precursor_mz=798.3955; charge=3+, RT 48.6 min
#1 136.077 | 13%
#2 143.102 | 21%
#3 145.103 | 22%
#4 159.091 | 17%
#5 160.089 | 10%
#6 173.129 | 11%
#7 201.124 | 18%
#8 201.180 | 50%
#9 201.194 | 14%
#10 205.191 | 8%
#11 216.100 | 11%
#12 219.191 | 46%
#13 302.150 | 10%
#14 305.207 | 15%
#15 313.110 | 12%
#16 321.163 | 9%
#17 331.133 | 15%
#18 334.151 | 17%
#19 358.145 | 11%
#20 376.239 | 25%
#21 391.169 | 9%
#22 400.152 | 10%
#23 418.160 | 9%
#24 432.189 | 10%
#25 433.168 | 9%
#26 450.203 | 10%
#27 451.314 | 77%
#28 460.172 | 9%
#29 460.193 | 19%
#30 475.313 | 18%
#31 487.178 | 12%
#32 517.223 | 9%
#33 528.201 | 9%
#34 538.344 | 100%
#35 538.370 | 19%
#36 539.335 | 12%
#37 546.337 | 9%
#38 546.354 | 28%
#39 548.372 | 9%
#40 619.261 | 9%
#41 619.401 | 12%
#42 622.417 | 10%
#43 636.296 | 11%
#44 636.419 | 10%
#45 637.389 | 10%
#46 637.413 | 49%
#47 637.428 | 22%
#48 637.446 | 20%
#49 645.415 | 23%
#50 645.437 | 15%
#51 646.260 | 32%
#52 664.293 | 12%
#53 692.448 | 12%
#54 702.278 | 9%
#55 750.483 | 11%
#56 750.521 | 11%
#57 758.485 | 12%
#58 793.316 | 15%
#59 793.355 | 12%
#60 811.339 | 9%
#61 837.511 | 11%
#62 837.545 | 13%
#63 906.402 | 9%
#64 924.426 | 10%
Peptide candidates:
#1 EGSGFWFLSTGGDSQSLVSK[+304.2054] (good, 90%)
Elemental formula: C100[13C]7H161N26[15N]O35; Theoretical neutral mass: 2392.1854 Da; Precursor mass error: -8.6 ppm; Cleavages seen: 6 of 19; Residues whose order the peaks leave open: E1-F7, S9-Q15, S16-L17
Annotation: 159.091 imm(W), 313.110 b4-H2O, 451.314 y1, 460.172 b5-H2O, 538.344 y2, 619.401 y3-H2O, 637.413 y3, 646.260 b6-H2O, 793.316 b7-H2O, 811.339 b7, 837.545 y5, 906.402 b8-H2O, 924.426 b8

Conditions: The sample analysed here came from Arachis hypogaea. Sample conditions: run type: fraction series; material: shell; extract: high-pH reversed-phase peptide fraction; itraq channels: mixed treatment conditions. The protease here was trypsin. Acquired on TripleTOF 5600.